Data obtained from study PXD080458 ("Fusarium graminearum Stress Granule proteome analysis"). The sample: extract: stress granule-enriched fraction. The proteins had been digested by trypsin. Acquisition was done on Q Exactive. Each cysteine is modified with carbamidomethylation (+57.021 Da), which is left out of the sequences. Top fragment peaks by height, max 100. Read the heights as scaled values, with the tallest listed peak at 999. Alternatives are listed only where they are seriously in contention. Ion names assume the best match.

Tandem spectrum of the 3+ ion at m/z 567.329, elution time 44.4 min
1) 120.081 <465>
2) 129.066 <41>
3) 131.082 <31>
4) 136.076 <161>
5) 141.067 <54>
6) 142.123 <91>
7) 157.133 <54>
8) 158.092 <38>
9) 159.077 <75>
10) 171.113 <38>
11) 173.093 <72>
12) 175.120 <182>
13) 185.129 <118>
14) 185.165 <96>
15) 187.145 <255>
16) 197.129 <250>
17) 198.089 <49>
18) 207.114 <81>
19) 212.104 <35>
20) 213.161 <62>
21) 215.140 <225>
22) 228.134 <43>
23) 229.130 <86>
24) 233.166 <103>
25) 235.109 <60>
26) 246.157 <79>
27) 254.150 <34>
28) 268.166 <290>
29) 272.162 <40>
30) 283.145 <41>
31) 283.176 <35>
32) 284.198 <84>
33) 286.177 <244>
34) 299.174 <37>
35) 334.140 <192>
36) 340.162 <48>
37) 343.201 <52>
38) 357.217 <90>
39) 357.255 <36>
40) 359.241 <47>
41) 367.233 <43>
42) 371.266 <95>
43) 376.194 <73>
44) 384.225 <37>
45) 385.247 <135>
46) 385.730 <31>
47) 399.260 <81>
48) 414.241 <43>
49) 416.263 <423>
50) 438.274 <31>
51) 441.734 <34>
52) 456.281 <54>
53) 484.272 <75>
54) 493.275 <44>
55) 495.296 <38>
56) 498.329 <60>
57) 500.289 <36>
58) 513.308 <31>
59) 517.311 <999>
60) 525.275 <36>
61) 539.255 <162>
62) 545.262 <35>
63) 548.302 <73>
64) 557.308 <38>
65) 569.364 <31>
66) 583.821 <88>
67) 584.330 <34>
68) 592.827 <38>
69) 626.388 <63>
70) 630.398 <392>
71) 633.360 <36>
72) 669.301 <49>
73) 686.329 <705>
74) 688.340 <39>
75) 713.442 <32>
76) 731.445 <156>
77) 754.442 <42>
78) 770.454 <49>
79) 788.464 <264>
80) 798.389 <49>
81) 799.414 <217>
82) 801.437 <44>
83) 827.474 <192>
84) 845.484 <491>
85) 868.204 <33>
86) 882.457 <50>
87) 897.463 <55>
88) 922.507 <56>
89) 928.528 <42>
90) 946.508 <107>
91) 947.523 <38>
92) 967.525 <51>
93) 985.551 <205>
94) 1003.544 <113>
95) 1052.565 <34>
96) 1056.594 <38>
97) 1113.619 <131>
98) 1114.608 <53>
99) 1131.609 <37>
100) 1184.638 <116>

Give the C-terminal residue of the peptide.
That is arginine (R).

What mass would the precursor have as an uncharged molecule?
Subtract 1.00728 from the m/z and multiply the result by 3: 1698.965 Da.

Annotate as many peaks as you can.
175.120: y1, 246.157: y2, 359.241: y3, 416.263: y4, 517.311: y5, 630.398: y6, 731.445: y7, 788.464: y8, 845.484: y9, 1003.544: y11, 1131.609: y13, 215.140: b2, 286.177: b3, 399.260: b4, 498.329: b5, 569.364: b6, 626.388: b7, 754.442: b9, 158.092: y1-NH3, 229.130: y2-NH3, 500.289: y5-NH3, 357.217: y7-H2O^2+, 770.454: y8-H2O, 385.730: y8-H2O^2+, 827.474: y9-H2O, 414.241: y9-H2O^2+, 928.528: y10-H2O, 985.551: y11-H2O, 493.275: y11-H2O^2+, 1056.594: y12-H2O, 557.308: y13-H2O^2+, 1184.638: y14-H2O, 592.827: y14-H2O^2+, 197.129: b2-H2O, 268.166: b3-H2O, 1052.565: b13-H2O, 187.145: a2, 371.266: a4, 129.066: internal-AG, 131.082: internal-GT-CO, 141.067: internal-GT-H2O, 157.133: internal-AL-CO, 159.077: internal-GT, 171.113: internal-VA, 173.093: internal-TA, 185.129: internal-AL, 185.165: internal-LV-CO, 213.161: internal-LV, 228.134: internal-VAG, 254.150: internal-GTI-H2O, 272.162: internal-GTI, 284.198: internal-ALV, 299.174: internal-VAGA, 343.201: internal-TGIA, 385.247: internal-TALV

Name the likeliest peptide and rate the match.
ITALVAGAGTGGTITGIAR
Confidence: near certain
Probable second peptide in the scan: ADFIFYSNR (2+, m/z 566.77): 334.140: b3, 376.194: y3, 539.255: y4, 686.329: y5, 799.414: y6